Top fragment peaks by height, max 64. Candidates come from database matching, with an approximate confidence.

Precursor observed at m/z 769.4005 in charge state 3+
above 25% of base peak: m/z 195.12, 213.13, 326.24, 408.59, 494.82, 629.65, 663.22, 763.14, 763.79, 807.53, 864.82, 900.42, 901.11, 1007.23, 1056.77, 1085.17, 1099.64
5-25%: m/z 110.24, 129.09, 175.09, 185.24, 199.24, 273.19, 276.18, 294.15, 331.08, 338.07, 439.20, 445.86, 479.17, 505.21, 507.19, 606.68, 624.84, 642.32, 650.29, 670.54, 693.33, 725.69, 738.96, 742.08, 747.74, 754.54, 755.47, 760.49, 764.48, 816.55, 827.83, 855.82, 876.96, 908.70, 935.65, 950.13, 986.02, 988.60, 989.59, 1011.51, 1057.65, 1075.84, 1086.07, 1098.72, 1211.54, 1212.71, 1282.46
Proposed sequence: HGVNVSVTNVPVDGDAAETLRR
Confidence: very high
Not ruled out: none
Elemental formula: C96H160N32O34
Precursor error: +1.0 ppm
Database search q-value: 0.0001
Precursor neutral mass: 2305.180 Da
Ions assigned: 1007.23 = y19++, 1085.17 = y21++, 494.82 = y9++, 807.53 = y15++, 1056.77 = y20++, 195.12 = b2, 900.42 = y17++, 763.79 = parent-H2O+++, 294.15 = b3, 950.13 = y18++, 507.19 = b5, 276.18 = b3-H2O, 988.60 = y9 or b20++, 693.33 = b7, 175.09 = y1, 816.55 = y7, 650.29 = y12++, 505.21 = y14+++, 331.08 = y2

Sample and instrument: The sample material stems from Methylorubrum extorquens PA1. Conditions of this sample: strain: PA1; material: bacterial cells; setting: in planta (Arabidopsis thaliana phyllosphere). Enzymatic digestion was performed using trypsin. Fragmentation was carried out by HCD, with Orbitrap Fusion as the instrument. Fragments were measured at unit resolution, so match them within 0.5 m/z.